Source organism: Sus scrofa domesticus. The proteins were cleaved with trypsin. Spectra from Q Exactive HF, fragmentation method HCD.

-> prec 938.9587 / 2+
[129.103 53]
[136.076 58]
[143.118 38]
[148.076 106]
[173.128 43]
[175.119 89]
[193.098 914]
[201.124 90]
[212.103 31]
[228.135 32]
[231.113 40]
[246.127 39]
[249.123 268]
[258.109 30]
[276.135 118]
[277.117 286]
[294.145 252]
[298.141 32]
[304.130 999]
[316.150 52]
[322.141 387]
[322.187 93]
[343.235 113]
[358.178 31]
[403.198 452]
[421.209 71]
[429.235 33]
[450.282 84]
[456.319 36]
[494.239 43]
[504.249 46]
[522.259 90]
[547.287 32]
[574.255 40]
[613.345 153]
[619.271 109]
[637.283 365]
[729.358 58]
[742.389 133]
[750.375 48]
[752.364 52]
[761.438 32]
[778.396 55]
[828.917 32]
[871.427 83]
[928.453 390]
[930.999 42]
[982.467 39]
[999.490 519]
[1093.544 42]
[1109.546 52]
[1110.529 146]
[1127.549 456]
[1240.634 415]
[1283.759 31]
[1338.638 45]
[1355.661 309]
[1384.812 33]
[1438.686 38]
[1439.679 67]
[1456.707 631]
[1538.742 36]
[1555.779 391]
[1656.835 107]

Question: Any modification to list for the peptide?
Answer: Yes. The peptide carries the following: carbamidomethylation on the N-terminus.

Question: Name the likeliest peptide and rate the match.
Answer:
1. [Carbamidomethyl]-YTVTDLQAGEEYKFR | 0.90

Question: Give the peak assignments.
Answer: y1 175.119 | y2 322.187 | y3 450.282 | y4 613.345 | y5 742.389 | y6 871.427 | y7 928.453 | y8 999.490 | y9 1127.549 | y10 1240.634 | y11 1355.661 | y12 1456.707 | y13 1555.779 | y13^2+ 778.396 | y14 1656.835 | y14^2+ 828.917 | b2 322.141 | b3 421.209 | b4 522.259 | b5 637.283 | b6 750.375 | y8-17 982.467 | y9-18 1109.546 | y9-17 1110.529 | y11-17 1338.638 | y12-18 1438.686 | y12-17 1439.679 | y13-17 1538.742 | b2-18 304.130 | b3-18 403.198 | b4-18 504.249 | b5-18 619.271 | a1 193.098 | a2 294.145 | int TV-28 173.128 | int TV 201.124 | int AGE 258.109 | int VTD-18 298.141 | int VTD 316.150 | int VTDL 429.235 | Y immonium 136.076

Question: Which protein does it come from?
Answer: Titin (A0A480SN35), residues 23088 to 23102 (other genes whose proteins hold it: 18).

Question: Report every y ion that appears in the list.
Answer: y1, y2, y3, y4, y5, y6, y7, y8, y9, y10, y11, y12, y13 and y14.

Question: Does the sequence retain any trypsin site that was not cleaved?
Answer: 1; cleavage was missed after K13.